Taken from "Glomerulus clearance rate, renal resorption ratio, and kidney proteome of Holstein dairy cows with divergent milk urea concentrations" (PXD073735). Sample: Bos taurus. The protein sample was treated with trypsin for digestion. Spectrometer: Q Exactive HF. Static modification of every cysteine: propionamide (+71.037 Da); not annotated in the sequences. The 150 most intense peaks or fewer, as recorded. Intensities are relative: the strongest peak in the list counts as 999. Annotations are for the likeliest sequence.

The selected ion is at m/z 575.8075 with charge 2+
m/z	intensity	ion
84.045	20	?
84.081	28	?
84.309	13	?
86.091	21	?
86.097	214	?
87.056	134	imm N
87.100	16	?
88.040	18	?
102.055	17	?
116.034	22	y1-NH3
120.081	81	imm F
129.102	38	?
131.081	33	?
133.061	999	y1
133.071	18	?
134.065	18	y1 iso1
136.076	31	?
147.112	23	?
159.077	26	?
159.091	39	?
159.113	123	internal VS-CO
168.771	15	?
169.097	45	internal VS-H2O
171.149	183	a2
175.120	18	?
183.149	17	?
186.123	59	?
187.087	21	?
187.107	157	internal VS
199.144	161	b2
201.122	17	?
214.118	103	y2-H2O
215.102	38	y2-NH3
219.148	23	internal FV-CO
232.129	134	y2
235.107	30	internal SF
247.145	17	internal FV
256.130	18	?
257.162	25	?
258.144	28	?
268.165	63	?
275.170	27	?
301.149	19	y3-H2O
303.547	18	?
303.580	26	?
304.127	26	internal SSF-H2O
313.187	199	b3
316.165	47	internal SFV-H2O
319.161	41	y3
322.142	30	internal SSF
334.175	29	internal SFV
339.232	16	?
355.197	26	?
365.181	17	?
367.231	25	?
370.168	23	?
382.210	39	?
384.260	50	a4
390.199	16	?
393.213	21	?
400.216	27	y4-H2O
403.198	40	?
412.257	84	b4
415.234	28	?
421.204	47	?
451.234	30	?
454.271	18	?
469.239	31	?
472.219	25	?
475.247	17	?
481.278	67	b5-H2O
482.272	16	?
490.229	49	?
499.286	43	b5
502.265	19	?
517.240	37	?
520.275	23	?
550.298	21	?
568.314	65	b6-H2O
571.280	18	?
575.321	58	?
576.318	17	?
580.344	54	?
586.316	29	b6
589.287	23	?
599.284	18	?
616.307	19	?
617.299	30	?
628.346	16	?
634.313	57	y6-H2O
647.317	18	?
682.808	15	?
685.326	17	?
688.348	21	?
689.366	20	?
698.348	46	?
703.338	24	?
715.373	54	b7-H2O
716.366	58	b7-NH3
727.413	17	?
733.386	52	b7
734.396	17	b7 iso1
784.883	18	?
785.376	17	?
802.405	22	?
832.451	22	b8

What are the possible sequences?
VVNVSSFVSVN
Chance of being right: 99%

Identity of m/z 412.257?
Assignment for m/z 412.257: b4, i.e. the first 4 residues (VVNV), charge 1+.